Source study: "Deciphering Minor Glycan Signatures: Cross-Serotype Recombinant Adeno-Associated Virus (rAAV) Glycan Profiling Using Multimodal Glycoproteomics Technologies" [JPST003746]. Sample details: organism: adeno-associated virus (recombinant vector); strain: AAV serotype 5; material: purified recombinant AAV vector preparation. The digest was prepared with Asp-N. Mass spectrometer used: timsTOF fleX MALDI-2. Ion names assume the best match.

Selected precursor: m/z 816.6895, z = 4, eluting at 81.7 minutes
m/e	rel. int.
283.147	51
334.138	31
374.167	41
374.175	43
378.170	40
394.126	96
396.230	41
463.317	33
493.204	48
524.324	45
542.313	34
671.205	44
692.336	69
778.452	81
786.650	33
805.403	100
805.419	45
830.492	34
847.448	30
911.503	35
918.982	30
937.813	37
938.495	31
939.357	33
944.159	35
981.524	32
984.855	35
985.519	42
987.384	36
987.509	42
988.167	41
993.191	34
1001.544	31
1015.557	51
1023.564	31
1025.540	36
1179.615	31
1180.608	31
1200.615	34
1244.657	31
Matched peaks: 374.167: internal PFE; 394.126: b_3; 692.336: b_6; 778.452: y_8; 805.403: b_7; 1023.564: y_19-18^2+; 1179.615: b_21^2+; 1200.615: b_11
Putative peptide: DDYVKALPGQLKPFETLLSQNQGGKTFIVG
Assignment confidence: 60%
Measured neutral mass: 3262.729 Da